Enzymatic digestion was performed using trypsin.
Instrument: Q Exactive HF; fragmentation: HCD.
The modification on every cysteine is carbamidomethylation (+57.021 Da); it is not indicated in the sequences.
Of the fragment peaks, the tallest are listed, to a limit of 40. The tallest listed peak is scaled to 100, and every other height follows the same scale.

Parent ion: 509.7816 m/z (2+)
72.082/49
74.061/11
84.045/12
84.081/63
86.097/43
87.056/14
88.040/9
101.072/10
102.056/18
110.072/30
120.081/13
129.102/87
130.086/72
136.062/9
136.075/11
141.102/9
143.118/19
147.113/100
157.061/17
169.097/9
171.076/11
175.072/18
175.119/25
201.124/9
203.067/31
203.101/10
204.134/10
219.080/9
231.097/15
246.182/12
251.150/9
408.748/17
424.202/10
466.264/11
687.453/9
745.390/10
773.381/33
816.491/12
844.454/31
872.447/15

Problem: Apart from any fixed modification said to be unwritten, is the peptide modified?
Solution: Negative.

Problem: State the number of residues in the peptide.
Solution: Peptide length = 9 residues.

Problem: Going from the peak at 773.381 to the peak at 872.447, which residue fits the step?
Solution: The residue matching the gap of 99.066 is valine (V), residue mass 99.068.

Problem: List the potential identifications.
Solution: SDEIRATVK
Estimated confidence: high

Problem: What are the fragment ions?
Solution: 72.082: V immonium; 74.061: T immonium; 84.045: E-H2O immonium; 84.081: K-NH3 immonium; 86.097: L/I immonium; 88.040: D immonium; 102.056: E immonium; 129.102: y1-H2O; 130.086: y1-NH3; 147.113: y1; 175.072: a2; 201.124: y4-NH3²⁺; 203.067: b2; 246.182: y2; 408.748: y7²⁺; 466.264: y8²⁺; 687.453: y6; 773.381: b7; 816.491: y7; 844.454: a8; 872.447: b8

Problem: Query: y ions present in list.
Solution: y1, y2, y6, y7 and y8.